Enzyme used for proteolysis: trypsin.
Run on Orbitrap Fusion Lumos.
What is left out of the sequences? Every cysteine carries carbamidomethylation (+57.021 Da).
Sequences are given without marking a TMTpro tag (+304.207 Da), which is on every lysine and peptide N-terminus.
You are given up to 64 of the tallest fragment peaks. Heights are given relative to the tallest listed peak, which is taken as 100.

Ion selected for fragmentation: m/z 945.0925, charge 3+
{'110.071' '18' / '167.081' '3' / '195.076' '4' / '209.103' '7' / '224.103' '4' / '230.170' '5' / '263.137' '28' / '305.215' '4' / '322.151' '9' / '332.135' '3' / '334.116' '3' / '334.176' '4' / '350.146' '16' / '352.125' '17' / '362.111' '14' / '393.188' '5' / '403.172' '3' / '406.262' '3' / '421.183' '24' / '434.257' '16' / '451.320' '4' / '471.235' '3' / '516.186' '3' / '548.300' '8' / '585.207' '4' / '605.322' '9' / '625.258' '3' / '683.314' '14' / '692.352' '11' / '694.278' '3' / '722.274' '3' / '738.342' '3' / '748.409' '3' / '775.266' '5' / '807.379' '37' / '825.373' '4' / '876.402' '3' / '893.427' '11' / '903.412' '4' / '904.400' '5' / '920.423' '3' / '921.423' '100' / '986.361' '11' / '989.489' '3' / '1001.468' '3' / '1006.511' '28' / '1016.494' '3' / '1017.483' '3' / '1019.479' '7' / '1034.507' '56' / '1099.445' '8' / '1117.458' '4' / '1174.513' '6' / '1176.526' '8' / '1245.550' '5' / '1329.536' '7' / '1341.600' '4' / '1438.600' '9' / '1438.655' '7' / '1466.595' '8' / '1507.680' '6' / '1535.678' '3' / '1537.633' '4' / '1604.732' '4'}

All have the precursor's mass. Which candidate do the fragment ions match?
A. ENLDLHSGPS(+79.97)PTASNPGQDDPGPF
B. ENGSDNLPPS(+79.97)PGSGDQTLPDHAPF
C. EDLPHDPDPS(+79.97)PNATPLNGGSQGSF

Candidate B.

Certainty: 98%
Fragment matches: [(263.137, "y2+"), (334.176, "y3+"), (471.235, "y4+"), (683.314, "y6+"), (1341.600, "y13+"), (1438.655, "y14+"), (434.257, "b1+"), (548.300, "b2+"), (605.322, "b3+"), (692.352, "b4+"), (807.379, "b5+"), (921.423, "b6+"), (1034.507, "b7+"), (1507.680, "y15-H3PO4+"), (1604.732, "y16-H3PO4+"), (903.412, "b6-H2O+"), (904.400, "b6-NH3+"), (1016.494, "b7-H2O+"), (1017.483, "b7-NH3+"), (406.262, "a1+"), (893.427, "a6+"), (1006.511, "a7+"), (209.103, "int(HA)"), (350.146, "int(PDH)"), (362.111, "int(PPS(+79.97))"), (421.183, "int(PDHA)"), (516.186, "int(PPS(+79.97)PG)"), (110.071, "imm H"), (305.215, "cleaved tag")]